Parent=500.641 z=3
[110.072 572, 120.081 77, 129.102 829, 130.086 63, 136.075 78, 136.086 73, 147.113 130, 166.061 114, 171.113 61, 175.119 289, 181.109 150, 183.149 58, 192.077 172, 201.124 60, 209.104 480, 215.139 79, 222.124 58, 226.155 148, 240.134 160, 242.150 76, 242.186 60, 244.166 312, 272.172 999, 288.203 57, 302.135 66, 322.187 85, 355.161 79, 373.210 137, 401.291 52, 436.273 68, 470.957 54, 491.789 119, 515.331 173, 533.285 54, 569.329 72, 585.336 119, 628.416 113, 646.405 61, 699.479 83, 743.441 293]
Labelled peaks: 129.102 = y1-H2O | 110.072 = immonium H | 209.104 = b2 | 244.166 = y2 | 181.109 = a2 | 226.155 = y2-H2O | 147.113 = y1 | 322.187 = b3 | 699.479 = y6 | 130.086 = y1-NH3 | 646.405 = y11++ | 533.285 = b5-H2O
Call: AHLQTIHTLLKPK (confidence 0.90)
Mods: none
Molecular formula: C69H118N20O17
Monoisotopic mass: 1498.8984 Da
Bond coverage: 5 of 12
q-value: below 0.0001
Residues whose order the peaks leave open: A1-H2, Q4-H7, T8-K11

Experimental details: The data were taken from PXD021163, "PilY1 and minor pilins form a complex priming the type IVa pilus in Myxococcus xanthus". Taxon: Myxococcus xanthus DK 1622. Cells lysed in 2% SLS at 95 °C, reduced (TCEP), alkylated (iodoacetamide), acetone precipitated, trypsin digested, C18 desalted; nanoLC C18 120 min gradient on Q Exactive Plus, data-dependent MS/MS, label-free quantification (iBAQ). Sample conditions: strain: DK1622 derivative. The protease used was trypsin.